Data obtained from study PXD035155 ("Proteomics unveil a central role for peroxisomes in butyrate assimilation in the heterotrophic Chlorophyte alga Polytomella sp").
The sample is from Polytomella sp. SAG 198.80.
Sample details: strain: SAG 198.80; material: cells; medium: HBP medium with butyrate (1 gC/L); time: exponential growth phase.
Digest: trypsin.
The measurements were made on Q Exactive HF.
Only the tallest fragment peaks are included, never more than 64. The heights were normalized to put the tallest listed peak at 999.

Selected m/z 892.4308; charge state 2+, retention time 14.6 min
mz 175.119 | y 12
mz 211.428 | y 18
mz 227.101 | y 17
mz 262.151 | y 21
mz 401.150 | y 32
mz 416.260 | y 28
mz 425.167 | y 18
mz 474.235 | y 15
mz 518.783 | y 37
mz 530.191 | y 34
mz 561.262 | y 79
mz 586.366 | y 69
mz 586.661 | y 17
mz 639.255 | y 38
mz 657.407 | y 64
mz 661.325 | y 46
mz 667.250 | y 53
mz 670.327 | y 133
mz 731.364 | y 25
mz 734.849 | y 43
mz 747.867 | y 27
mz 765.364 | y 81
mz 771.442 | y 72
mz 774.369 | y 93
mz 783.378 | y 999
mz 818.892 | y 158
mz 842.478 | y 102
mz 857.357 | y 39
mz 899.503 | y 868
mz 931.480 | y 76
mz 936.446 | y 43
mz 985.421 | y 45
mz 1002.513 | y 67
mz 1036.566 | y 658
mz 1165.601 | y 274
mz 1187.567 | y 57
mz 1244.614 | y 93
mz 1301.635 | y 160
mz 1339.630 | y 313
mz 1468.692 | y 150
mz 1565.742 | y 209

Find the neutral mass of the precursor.
1782.847 Da, found by subtracting 1.00728 from the m/z and multiplying the difference by 2.

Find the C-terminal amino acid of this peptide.
The residue is arginine (R).

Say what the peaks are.
y1 +R 175.119, y4 +AVA 416.260, y6 +GL 586.366, y7 +A 657.407, y8 +N 771.442, y9 +A 842.478, y10 +G 899.503, y11 +H 1036.566, y11 2+ 518.783, y12 +E 1165.601, y13 2+ +C[Propionamide] 670.327, y14 +E 1468.692, y14 2+ 734.849, y15 +P 1565.742, y15 2+ 783.378, y16 2+ +A 818.892, y13-H2O 2+ 661.325, y15-H2O 2+ 774.369, int PE 227.101, int PEC[Propionamide] 401.150, int PEC[Propionamide]E 530.191, int PEC[Propionamide]EH 667.250

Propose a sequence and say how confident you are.
- FAPEC[Propionamide]EHGANAGLAVAR: 90%

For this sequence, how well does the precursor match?
Computed m/z 892.4309, giving -0.1 ppm error.

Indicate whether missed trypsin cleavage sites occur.
None.